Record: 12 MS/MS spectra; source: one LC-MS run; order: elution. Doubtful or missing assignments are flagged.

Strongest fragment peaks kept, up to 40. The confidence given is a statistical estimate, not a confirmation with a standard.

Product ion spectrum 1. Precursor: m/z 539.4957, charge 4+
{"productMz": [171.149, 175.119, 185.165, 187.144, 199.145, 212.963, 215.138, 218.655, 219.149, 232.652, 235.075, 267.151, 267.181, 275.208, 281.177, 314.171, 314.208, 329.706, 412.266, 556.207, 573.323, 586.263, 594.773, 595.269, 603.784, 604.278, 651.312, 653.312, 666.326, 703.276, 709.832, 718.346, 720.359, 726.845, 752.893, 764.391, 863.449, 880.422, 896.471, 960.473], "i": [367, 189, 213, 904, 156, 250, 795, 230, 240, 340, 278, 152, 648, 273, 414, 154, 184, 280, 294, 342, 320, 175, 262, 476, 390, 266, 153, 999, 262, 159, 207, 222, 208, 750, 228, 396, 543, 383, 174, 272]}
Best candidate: M[Oxidation]SSYAFFVQTC[Trioxidation]REEHKK
Estimated confidence: 35%
Other candidates: none in contention
Assignments: y2+ (275.21), y3+ (412.27), y9++ (603.78), y10++ (653.31), y11++ (726.85), b2+ (235.08), b5+ (556.21), b6+ (703.28), y9-H2O++ (594.77), y9-NH3++ (595.27)

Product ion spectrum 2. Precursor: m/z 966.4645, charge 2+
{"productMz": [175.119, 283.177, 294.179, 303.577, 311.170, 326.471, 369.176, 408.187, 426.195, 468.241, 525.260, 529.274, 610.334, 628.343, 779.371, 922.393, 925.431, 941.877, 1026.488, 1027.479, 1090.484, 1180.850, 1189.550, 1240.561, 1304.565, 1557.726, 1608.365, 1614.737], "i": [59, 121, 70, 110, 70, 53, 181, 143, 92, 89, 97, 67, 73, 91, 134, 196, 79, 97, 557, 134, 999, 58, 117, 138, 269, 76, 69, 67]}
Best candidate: GFIGPGVDVPAPDM[Oxidation]STGE[Methyl]R
Estimated confidence: 75%
Other candidates: GFIGPGVDVPAPD[Methyl]M[Oxidation]STGER 5%
The fragments leave the site open.
Assignments, taking the likeliest candidate: y1+ (175.12), y8+ (922.39), y10+ (1090.48), y11+ (1189.55), y12+ (1304.57), y15++ (779.37), b6+ (529.27), b7+ (628.34), b16+ (1557.73), b17+ (1614.74), y10-CH4SO+ (1026.49), b7-H2O+ (610.33), internal-GPGV (311.17), internal-PGVD (369.18), internal-PGVDV (468.24)

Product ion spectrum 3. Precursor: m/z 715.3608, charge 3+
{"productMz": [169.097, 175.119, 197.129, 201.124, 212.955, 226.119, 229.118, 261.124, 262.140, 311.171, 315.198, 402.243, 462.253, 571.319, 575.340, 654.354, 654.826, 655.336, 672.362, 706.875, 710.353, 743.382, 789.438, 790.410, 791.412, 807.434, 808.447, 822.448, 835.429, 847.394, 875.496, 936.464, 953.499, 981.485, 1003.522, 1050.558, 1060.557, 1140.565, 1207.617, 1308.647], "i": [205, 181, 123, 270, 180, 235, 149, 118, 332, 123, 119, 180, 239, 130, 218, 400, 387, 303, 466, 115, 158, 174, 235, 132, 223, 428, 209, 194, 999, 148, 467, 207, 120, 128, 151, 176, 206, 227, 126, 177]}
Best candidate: VRTDVTYPAGFM[Oxidation]DVISIDK picked at isotope +1
Estimated confidence: 99%
Other candidates: none in contention
Assignments: y2+ (262.14), y4+ (462.25), y5+ (575.34), y7+ (789.44), y8+ (936.46), y10+ (1140.57), y12+ (1308.65), y12++ (654.83), b5+ (571.32), b6+ (672.36), b7+ (835.43), b9+ (1003.52), b10+ (1060.56), b11+ (1207.62), b6-H2O+ (654.35), b6-NH3+ (655.34), a7+ (807.43), internal-PA (169.10), internal-VT (201.12), internal-PAG (226.12), internal-ID (229.12), internal-YP (261.12)

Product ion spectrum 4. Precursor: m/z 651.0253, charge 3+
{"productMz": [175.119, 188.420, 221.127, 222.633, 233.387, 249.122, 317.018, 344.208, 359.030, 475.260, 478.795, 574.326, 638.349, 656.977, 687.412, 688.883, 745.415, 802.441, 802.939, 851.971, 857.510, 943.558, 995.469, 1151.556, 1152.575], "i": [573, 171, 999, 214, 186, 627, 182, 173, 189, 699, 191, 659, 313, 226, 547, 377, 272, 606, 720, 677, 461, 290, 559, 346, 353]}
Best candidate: TFVNITPAEVGILVGKDR with a sodium ion in place of a proton (+21.982 Da) (unlocalised)
Estimated confidence: 90%
Other candidates: none in contention
Assignments: y1+ (175.12), y4+ (475.26), y5+ (574.33), y6+ (687.41), y6++ (344.21), y8+ (857.51), y9++ (478.80), y12++ (638.35), y13++ (688.88), y14++ (745.42), y15++ (802.44), y16++ (851.97), b2+ (249.12), b9+ (995.47), b11+ (1151.56), a2+ (221.13), y15++ iso1 (802.94)

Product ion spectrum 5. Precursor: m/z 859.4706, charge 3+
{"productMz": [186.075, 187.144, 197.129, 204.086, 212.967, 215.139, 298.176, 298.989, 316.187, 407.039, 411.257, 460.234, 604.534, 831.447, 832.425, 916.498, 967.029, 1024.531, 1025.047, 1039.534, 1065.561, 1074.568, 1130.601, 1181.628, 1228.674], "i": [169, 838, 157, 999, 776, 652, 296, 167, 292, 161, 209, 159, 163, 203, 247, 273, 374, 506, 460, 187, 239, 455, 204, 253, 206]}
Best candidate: TLTLVDTGIGM[Oxidation]TKADLVNNLGTIAK picked at isotope +1
Estimated confidence: 90%
Other candidates: none in contention
Assignments: y12+ (1228.67), y16++ (831.45), y18++ (916.50), y19++ (967.03), y20++ (1024.53), y22++ (1130.60), b2+ (215.14), b3+ (316.19), y21-NH3++ (1065.56), b2-H2O+ (197.13), b3-H2O+ (298.18), b4-H2O+ (411.26), a2+ (187.14)

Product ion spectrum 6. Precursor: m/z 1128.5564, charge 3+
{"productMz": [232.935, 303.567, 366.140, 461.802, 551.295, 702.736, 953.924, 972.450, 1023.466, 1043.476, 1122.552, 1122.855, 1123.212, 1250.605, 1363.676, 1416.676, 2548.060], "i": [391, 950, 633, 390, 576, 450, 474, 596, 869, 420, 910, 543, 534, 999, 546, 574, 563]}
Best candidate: TRLEELDDFEEGSQKELLNLTQQDYVNR picked at isotope +1
Estimated confidence: 60%
Other candidates: none in contention
Assignments: y4+ (551.30), y8+ (1023.47), y10+ (1250.61), y11+ (1363.68), b8+ (972.45), b16++ (953.92), b24++ (1416.68), prec-NH3+++ (1122.55)

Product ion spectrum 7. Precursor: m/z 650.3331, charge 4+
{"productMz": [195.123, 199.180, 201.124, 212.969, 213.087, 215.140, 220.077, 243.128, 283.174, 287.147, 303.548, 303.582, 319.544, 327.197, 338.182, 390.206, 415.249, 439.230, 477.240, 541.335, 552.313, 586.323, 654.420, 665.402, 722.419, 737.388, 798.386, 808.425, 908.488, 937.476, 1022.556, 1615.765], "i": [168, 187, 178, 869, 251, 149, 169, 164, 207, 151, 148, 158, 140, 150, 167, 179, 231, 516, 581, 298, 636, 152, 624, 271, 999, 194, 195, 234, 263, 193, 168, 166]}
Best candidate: LDKIAIPDFGTGAM[Oxidation]ENWGLITYR picked at isotope +1
Estimated confidence: 90%
Other candidates: none in contention
Assignments: y2+ (338.18), y3+ (439.23), y4+ (552.31), y5+ (665.40), y6+ (722.42), y7+ (908.49), b5+ (541.34), b6+ (654.42), b11++ (586.32), a2+ (201.12), internal-PD (213.09), internal-IT (215.14)

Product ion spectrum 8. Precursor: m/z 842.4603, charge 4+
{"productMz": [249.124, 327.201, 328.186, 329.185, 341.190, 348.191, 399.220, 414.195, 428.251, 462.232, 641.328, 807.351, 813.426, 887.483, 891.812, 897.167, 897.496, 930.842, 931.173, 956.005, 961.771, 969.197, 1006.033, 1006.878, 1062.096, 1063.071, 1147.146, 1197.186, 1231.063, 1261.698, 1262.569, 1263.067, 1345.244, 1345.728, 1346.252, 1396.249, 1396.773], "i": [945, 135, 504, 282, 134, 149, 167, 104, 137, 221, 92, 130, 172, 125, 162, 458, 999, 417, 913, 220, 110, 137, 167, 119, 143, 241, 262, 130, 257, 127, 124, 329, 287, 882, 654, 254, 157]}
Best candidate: TFVNITPAEVGILVGKDRSSFFVNGLTLGGQK picked at isotope +2
Estimated confidence: 60%
Other candidates: TFVNITPAEVGILVGKDRSSFFVN[Deamidated]GLTLGGQK picked at isotope +1 15%; TFVN[Deamidated]ITPAEVGILVGKDRSSFFVNGLTLGGQK picked at isotope +1 10%
Either deamidation, or the instrument picked a heavier isotope.
Assignments, taking the likeliest candidate: y9+ (887.48), y18++ (956.01), y20++ (1062.10), y22++ (1147.15), y26++ (1345.24), y26+++ (897.17), y27+++ (930.84), b2+ (249.12), b3+ (348.19), b4+ (462.23), internal-VNI (327.20), internal-NIT (329.19), internal-VNIT (428.25), y26+++ iso1 (897.50), y27+++ iso1 (931.17)

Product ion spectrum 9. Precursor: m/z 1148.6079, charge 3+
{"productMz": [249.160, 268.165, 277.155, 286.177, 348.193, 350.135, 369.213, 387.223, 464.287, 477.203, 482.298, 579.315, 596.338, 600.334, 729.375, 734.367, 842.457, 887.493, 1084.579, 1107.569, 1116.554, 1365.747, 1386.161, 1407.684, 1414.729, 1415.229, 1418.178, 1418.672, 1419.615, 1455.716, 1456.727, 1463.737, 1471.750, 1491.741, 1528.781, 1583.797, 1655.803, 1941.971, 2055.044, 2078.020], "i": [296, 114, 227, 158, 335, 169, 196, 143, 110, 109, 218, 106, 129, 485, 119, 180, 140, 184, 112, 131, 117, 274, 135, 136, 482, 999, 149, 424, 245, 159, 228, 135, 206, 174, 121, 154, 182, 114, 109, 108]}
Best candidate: TLATLNPESSLFIIASKTFTTQETITNAETAK picked at isotope +2
Estimated confidence: 90%
Other candidates: none in contention
Assignments: y7+ (734.37), y13+ (1407.68), y15+ (1655.80), y18+ (1941.97), y19+ (2055.04), y20++ (1084.58), y26++ (1414.73), y27++ (1471.75), b3+ (286.18), b4+ (387.22), b3-H2O+ (268.17), b4-H2O+ (369.21), b5-H2O+ (482.30), b6-H2O+ (596.34), internal-SLF (348.19), y26++ iso1 (1415.23)

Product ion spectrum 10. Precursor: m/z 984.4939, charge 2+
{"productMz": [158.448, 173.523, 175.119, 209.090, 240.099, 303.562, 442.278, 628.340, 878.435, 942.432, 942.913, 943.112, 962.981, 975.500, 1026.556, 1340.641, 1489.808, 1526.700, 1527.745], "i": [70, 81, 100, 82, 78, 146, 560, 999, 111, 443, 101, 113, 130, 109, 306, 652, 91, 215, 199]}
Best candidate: VNPTVFFDIAVDGEPLGR with a sodium ion in place of a proton (+21.982 Da); the site is not settled
Estimated confidence: 40%
Other candidates: none in contention
Assignments: y1+ (175.12), y4+ (442.28), y6+ (628.34), y10+ (1026.56), b8+ (942.43), b12+ (1340.64), b14+ (1526.70)

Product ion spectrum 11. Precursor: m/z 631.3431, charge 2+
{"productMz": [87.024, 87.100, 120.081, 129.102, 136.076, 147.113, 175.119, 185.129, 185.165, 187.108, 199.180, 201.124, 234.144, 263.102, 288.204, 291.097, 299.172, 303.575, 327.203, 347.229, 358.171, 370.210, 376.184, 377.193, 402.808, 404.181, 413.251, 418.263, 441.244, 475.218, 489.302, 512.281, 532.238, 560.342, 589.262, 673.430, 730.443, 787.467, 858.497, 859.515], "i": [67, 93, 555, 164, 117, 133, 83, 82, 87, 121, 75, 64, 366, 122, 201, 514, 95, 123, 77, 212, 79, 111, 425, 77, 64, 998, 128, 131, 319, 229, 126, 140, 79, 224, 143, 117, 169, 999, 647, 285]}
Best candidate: [Formyl]-DFLAGGIAAAISK
Estimated confidence: 90%
Other candidates: none in contention
Assignments: y1+ (147.11), y2+ (234.14), y3+ (347.23), y4+ (418.26), y5+ (489.30), y6+ (560.34), y7+ (673.43), y8+ (730.44), y9+ (787.47), y10+ (858.50), b2+ (291.10), b3+ (404.18), b4+ (475.22), b5+ (532.24), b6+ (589.26), y1-H2O+ (129.10), a2+ (263.10), a3+ (376.18), internal-LA (185.13), internal-IS (201.12), internal-LAGG (299.17), internal-IAAA (327.20), Imm-F (120.08)

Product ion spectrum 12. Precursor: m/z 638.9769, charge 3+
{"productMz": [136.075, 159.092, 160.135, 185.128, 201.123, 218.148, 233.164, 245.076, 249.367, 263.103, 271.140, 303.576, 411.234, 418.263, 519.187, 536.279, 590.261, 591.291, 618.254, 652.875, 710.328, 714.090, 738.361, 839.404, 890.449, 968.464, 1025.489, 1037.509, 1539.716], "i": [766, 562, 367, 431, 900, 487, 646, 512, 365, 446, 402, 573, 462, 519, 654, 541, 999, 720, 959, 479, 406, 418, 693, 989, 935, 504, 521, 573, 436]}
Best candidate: QAAPC[Trioxidation]VLFFDELDSIAK
Estimated confidence: 40%
Other candidates: none in contention
Assignments: y2+ (218.15), y4+ (418.26), y8+ (890.45), y9+ (1037.51), b3+ (271.14), b5+ (519.19), b6+ (618.25), b9+ (1025.49), y2-NH3+ (201.12), a6+ (590.26)

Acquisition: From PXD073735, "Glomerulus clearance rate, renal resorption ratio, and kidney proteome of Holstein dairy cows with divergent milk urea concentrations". The sample was sourced from Bos taurus. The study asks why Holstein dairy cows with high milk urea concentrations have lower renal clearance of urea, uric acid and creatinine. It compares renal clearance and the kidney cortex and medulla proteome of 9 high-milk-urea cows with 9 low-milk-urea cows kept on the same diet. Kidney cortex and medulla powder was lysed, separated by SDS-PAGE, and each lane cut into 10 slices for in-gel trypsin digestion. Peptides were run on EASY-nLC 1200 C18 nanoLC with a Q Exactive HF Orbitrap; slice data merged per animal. Recorded for this sample: strain: German Holstein; material: kidney cortex and medulla; medium: total mixed ration, 15% crude protein. Digestion of the proteins employed trypsin. Run on Q Exactive HF.